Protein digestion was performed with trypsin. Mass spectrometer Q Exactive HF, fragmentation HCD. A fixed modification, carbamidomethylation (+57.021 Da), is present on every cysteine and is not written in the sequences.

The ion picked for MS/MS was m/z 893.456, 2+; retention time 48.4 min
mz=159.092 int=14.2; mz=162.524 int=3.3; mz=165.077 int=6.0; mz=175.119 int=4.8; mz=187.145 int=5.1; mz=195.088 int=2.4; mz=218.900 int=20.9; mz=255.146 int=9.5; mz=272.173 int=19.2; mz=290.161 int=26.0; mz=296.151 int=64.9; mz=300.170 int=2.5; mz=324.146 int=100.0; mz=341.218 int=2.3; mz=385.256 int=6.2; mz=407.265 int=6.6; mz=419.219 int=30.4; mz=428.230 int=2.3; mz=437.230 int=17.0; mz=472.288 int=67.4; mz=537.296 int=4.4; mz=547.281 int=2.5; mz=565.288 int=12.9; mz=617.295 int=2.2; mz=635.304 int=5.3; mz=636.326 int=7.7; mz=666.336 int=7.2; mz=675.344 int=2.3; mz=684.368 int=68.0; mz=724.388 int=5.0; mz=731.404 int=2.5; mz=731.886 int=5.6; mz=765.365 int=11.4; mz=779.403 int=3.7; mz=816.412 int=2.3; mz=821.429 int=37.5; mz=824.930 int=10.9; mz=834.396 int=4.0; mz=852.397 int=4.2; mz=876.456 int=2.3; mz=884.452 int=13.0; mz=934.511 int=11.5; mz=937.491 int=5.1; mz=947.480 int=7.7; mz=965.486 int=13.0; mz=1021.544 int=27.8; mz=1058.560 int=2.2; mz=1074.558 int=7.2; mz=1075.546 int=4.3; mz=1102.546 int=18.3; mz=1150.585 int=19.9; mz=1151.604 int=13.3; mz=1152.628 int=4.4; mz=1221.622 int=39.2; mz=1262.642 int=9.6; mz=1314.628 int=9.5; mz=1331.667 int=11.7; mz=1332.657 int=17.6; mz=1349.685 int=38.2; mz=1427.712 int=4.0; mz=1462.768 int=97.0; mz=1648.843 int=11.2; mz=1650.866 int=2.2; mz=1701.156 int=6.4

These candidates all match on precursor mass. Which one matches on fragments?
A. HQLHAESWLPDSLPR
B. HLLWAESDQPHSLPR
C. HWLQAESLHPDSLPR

(C)

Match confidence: almost certain, 99%
Peaks accounted for:
159.092	immonium W
175.119	y1+
255.146	y2-NH3+
272.173	y2+
296.151	a2+
300.170	internal WL
324.146	b2+
385.256	y3+
419.219	b3-H2O+
428.230	internal WLQ
437.230	b3+
472.288	y4+
537.296	a4+
547.281	b4-H2O+
565.288	b4+
636.326	b5+
666.336	y12-H2O++
675.344	y12++
684.368	y6+
731.886	y13++
765.365	b6+
816.412	y14-NH3++
821.429	y7+
824.930	y14++
834.396	b7-H2O+
852.397	b7+
884.452	precursor-H2O++
934.511	y8+
937.491	a8+
947.480	b8-H2O+
965.486	b8+
1021.544	y9+
1102.546	b9+
1150.585	y10+
1221.622	y11+
1314.628	b11+
1331.667	y12-H2O+
1332.657	y12-NH3+
1349.685	y12+
1462.768	y13+
1648.843	y14+